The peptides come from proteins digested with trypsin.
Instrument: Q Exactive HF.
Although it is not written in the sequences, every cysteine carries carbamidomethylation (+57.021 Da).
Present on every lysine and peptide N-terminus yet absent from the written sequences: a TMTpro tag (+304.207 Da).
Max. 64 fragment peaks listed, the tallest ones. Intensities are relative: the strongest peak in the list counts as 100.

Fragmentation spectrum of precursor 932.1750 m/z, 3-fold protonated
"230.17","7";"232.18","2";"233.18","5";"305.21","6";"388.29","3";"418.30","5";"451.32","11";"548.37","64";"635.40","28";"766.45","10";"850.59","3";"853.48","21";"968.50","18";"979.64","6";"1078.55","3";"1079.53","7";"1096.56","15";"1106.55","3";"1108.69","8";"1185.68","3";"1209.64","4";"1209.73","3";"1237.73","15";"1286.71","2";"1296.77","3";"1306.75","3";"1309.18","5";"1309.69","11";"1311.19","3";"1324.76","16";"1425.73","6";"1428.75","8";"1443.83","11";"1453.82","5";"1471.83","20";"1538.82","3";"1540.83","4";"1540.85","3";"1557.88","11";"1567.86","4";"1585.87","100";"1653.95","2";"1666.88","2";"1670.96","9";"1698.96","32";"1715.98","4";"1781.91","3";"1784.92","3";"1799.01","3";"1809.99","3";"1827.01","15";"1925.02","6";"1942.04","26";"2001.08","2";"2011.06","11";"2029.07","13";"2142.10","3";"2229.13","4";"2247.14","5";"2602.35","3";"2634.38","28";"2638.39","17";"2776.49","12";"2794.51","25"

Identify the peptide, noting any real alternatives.
LKEEESFNIQN(+0.98)SMSPK (99%)

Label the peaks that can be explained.
305.21 [intact tag], 418.30 [b1], 451.32 [y1], 548.37 [y2], 635.40 [y3], 766.45 [y4], 850.59 [b2], 853.48 [y5], 968.50 [y6], 979.64 [b3], 1078.55 [y7-H2O], 1079.53 [y7-NH3], 1096.56 [y7], 1108.69 [b4], 1209.64 [y8], 1209.73 [a5], 1237.73 [b5], 1296.77 [a6], 1306.75 [b6-H2O], 1324.76 [b6], 1443.83 [a7], 1453.82 [b7-H2O], 1471.83 [b7], 1557.88 [a8], 1567.86 [b8-H2O], 1585.87 [b8], 1670.96 [a9], 1698.96 [b9], 1799.01 [a10], 1809.99 [b10-NH3], 1827.01 [b10], 1925.02 [b11-NH3], 1942.04 [b11], 2001.08 [a12], 2011.06 [b12-H2O], 2029.07 [b12], 2142.10 [b13-H2O], 2229.13 [b14-H2O], 2247.14 [b14], 2794.51 [parent]

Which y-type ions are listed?
y1, y2, y3, y4, y5, y6, y7 and y8.

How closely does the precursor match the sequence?
The calculated value is m/z 932.1753, and the resulting error is -0.3 ppm.